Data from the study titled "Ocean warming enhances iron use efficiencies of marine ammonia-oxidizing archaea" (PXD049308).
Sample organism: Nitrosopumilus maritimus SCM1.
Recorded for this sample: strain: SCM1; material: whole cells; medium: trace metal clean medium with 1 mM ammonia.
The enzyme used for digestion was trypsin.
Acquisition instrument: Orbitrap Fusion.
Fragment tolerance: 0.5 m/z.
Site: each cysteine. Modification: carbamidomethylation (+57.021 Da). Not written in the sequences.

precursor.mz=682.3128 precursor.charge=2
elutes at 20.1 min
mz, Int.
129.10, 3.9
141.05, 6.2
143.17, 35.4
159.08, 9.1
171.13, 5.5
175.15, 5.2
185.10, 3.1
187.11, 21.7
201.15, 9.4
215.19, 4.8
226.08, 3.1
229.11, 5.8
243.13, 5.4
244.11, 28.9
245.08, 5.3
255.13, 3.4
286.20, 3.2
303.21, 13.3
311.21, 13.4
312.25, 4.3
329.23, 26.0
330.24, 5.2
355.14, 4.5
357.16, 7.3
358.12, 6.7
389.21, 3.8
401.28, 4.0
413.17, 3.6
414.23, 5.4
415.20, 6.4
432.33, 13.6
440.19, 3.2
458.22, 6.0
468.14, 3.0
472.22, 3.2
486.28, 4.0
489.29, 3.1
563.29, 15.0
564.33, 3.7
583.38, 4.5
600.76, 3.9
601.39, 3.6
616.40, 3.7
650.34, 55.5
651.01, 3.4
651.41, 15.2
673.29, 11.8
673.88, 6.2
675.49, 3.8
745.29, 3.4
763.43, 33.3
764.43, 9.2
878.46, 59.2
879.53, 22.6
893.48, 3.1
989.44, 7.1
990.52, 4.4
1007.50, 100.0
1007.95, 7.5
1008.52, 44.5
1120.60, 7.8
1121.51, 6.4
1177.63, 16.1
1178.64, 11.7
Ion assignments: 175.15 y1; 303.21 y2; 432.33 y3; 563.29 y4; 650.34 y5; 763.43 y6; 878.46 y7; 1007.50 y8; 1120.60 y9; 1177.63 y10; 187.11 b2; 244.11 b3; 357.16 b4; 486.28 b5; 601.39 b6; 286.20 y2-NH3; 414.23 y3-H2O; 415.20 y3-NH3; 989.44 y8-H2O; 226.08 b3-H2O; 583.38 b6-H2O; 159.08 a2; 329.23 a4; 458.22 a5; 673.29 p-H2O(2+); 564.33 y4 13C; 764.43 y6 13C; 879.53 y7 13C; 1121.51 y9 13C; 1178.64 y10 13C
Likeliest peptide: GEGIEDLSMEQR
Est. probability: 99%
Mods: none; Molecular formula: C54H90N16O23S; Precursor mass error: +1.8 ppm; Organism: Nitrosopumilus maritimus; Measured neutral mass: 1362.611 Da; Order not shown by the fragments: G1-E2